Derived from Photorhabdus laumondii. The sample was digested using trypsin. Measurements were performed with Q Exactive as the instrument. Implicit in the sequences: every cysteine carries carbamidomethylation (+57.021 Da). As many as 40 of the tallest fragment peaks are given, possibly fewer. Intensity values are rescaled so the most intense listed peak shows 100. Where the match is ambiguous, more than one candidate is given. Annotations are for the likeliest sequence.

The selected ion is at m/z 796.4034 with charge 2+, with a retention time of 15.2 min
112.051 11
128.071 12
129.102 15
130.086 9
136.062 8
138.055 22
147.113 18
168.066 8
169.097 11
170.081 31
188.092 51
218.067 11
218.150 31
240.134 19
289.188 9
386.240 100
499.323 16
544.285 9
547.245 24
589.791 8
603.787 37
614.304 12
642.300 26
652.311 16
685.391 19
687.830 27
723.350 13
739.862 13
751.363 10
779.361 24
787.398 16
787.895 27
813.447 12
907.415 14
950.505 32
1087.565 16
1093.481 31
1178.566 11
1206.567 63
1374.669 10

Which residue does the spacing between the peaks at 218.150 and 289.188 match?
Spacing 71.038 -> alanine (A), residue mass 71.037.

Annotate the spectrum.
y4 386.240
b11 1206.567
b11++ 603.787
y9 950.505
b10 1093.481
y2 218.150
p-NH3++ 787.895
b13++ 687.830
b6 642.300
b10++ 547.245
b7 779.361
internal PAA 240.134
y7 685.391
y1 147.113
y10 1087.565
y5 499.323
b12++ 652.311
p-H2O++ 787.398
y1-H2O 129.102
b8 907.415
b14++ 723.350
y14++ 739.862
a6 614.304
y8 813.447
internal PA 169.097
a11 1178.566
a7 751.363
y10++ 544.285
y3 289.188
y1-NH3 130.086

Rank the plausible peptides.
LGGNYHHQGELPAAK (prob. 99%)

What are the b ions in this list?
b6, b7, b8, b10, b11, b12, b13 and b14.

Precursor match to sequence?
We calculate m/z 796.4024, so the error is +1.2 ppm.

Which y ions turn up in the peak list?
y1, y2, y3, y4, y5, y7, y8, y9, y10 and y14.

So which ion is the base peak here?
Peak at m/z 386.240, assigned y4: the last 4 residues (PAAK), charge 1+.